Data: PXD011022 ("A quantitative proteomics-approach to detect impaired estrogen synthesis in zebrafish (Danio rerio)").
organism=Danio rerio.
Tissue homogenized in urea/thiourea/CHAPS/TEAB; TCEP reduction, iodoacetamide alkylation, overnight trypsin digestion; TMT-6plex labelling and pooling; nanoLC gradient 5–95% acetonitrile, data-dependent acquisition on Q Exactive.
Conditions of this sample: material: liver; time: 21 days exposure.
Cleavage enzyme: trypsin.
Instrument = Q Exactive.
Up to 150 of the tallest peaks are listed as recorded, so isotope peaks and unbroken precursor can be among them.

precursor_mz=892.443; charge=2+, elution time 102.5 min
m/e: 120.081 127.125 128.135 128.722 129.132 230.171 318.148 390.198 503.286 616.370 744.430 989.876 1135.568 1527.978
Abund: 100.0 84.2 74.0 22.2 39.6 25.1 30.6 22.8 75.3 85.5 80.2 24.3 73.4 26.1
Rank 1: (+229.16)-C(+57.02)LIQFEDFANINA [90%]
Modifications: a TMT 6/10/11-plex tag on the N-terminus and carbamidomethylation on C1
Chemical formula: C77[13C]4H123N18[15N]O24S
Monoisotopic mass: 1782.8814 Da
Matched intensity: 86%
Protein's organism: Danio rerio
Precursor neutral mass: 1782.871 Da
Cleavage: one end was not made by the enzyme
Interpreted peaks: 120.08 is Imm-F | 616.37 is b3 | 127.13 is tag reporter | 744.43 is b4 | 503.29 is b2 | 128.14 is tag reporter | 1135.57 is b7 | 129.13 is tag reporter | 230.17 is cleaved tag | 390.20 is b1